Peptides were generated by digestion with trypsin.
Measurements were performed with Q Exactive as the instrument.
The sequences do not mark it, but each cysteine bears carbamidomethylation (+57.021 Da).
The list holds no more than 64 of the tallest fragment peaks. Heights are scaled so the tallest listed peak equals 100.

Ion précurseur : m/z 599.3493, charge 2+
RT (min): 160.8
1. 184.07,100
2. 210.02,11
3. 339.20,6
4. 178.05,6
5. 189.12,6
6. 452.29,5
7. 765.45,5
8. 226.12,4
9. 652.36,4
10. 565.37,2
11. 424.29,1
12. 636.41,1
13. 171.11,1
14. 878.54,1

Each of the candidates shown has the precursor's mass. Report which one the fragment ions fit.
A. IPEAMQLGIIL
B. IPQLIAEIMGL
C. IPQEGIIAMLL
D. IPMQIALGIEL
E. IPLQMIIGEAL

Chosen: B (IPQLIAEIMGL).

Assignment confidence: 99%
Fragment matches:
- 171.11: y2-H2O+
- 189.12: y2+
- 339.20: b3+
- 424.29: a4+
- 452.29: b4+
- 565.37: b5+
- 636.41: b6+
- 765.45: b7+
- 878.54: b8+